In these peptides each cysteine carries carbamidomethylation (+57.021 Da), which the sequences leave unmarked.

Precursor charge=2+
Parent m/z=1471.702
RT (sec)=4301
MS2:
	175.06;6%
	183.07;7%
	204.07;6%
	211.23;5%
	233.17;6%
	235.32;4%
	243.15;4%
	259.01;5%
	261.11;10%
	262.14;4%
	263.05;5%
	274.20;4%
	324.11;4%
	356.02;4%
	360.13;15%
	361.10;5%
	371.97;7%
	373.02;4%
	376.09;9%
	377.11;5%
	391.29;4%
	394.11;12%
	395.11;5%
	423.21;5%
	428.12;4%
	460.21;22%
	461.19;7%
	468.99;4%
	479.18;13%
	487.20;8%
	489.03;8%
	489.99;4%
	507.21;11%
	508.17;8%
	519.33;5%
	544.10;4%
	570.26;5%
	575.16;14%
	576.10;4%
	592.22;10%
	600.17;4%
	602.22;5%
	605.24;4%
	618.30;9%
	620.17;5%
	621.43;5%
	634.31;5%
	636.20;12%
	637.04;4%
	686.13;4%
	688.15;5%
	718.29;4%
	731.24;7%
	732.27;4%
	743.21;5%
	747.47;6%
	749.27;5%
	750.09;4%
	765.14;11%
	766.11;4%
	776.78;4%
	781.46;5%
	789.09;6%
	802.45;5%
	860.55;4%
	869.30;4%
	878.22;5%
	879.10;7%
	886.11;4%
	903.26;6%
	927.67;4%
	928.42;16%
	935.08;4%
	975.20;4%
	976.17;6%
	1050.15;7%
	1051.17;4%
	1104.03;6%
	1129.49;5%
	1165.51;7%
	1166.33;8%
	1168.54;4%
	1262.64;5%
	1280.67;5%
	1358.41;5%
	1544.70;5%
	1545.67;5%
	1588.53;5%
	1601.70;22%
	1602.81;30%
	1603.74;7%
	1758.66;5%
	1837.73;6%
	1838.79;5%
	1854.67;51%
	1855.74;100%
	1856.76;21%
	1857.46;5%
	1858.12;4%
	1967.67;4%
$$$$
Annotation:
y16: 1854.67
y3: 460.21
y13: 1601.70
y16 2+: 928.42
b3: 360.13
y4: 575.16
a4: 479.18
b4: 507.21
a5: 592.22
b4-H2O: 489.03
y9: 1165.51
y3 M+1: 461.19
b6-H2O: 731.24
y16-NH3: 1837.73
y1: 175.06
y10: 1280.67
b6: 749.27
y12 M+1: 1545.67
y16-NH3 M+1: 1838.79
b7: 878.22
b5: 620.17
b5-H2O: 602.22
y12: 1544.70
b3 M+1: 361.10
y4 M+1: 576.10
y2: 274.20
Putative IDs:
* IMDFLEEPIPGVGTYDDFNTIDWVR, probability 0.99
Modified residues: none
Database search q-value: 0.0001
From protein: H(+)/Cl(-) exchange transporter 5 (CLCN5, P51795)
Protein's organism: Homo sapiens
Order not shown by the fragments: I1-D3, P8-I9, P10-V12, T14-Y15, D17-I21

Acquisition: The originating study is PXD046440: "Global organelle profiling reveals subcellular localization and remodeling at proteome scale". The study's record names Homo sapiens and Human coronavirus OC43. Conditions of this sample: strain: HEK293; material: cells. Peptides were produced with trypsin as the protease. The instrument was Orbitrap Fusion Lumos, and the fragmentation method was HCD. The fragment scans are low resolution (about ±0.5 m/z).